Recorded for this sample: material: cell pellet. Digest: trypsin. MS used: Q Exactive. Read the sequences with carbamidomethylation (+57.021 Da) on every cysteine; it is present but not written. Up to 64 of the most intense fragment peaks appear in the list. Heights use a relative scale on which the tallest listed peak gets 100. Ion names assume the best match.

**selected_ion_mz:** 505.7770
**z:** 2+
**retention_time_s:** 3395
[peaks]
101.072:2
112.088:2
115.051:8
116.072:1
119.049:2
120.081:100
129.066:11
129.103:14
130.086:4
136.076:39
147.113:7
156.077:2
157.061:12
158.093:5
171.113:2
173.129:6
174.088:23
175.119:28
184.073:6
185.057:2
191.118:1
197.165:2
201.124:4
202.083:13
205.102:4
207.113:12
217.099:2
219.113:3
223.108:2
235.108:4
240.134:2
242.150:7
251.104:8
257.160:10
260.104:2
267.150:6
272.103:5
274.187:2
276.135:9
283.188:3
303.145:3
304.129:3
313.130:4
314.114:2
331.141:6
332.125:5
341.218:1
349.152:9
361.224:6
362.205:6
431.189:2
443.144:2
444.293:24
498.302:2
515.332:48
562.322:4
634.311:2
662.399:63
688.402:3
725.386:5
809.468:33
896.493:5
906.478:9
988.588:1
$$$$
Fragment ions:
y1 +R 175.119
y2 +V 274.187
y4 +GL 444.293
y5 +A 515.332
y6 +F 662.399
y7 +F 809.468
y8 +S 896.493
b2 +NS 202.083
b3 +F 349.152
y1-NH3 158.093
y2-NH3 257.160
y5-NH3 498.302
b2-H2O 184.073
b2-NH3 185.057
b3-H2O 331.141
b3-NH3 332.125
a2 174.088
AG-CO internal 101.072
AG internal 129.066
GL internal 171.113
FA-CO internal 191.118
SF-CO internal 207.113
SF-H2O internal 217.099
FA internal 219.113
SF internal 235.108
AGL internal 242.150
FAG internal 276.135
AGLV internal 341.218
imm. R-NH3 112.088
imm. F 120.081
Candidate: NSFFAGLVR
Assignment confidence: 99%
Modifications: none; Formula: C47H71N13O12; Bonds covered: 7 of 8; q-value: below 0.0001
Looks chimeric with: KLLEGFVYSLSQK (3+), giving y1 147.113, y3 362.205, y5 562.322, b6 688.402, y6 725.386